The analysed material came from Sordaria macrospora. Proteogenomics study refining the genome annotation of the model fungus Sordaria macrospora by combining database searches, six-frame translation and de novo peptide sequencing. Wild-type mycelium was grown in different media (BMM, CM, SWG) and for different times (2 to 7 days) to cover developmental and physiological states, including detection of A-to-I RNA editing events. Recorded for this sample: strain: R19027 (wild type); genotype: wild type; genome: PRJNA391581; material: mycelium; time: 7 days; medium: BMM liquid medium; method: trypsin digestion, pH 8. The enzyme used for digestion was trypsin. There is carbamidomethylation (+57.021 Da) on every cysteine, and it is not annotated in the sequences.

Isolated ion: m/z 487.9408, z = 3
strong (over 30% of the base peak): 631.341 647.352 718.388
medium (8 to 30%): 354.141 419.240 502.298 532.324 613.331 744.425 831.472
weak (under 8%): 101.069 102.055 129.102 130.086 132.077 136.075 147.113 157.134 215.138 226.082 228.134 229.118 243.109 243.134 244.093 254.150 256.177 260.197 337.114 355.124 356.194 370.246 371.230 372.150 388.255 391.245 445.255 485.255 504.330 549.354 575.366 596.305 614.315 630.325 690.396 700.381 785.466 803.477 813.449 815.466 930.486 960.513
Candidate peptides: {"RVYLDALENQLK": "99%"}
PTMs: none
Chemical formula: C65H108N18O20
Bond coverage: 10 of 11
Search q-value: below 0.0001
Annotated peaks:
102.055	immonium E
129.102	y1-H2O
130.086	y1-NH3
136.075	immonium Y
147.113	y1
215.138	internal LE-CO
226.082	internal EN-H2O
229.118	internal LD
243.109	internal NQ
243.134	internal LE
244.093	internal EN
256.177	b2
260.197	y2
354.141	internal ENQ-H2O
356.194	internal NQL
370.246	y3-H2O
371.230	y3-NH3
372.150	internal ENQ
388.255	y3
391.245	a3
419.240	b3
502.298	y4
504.330	a4
532.324	b4
613.331	y5-H2O
614.315	y5-NH3
630.325	b5-NH3
631.341	y5
647.352	b5
690.396	a6
700.381	b6-H2O
718.388	b6
744.425	y6
803.477	a7
815.466	y7
831.472	b7
930.486	y8
960.513	b8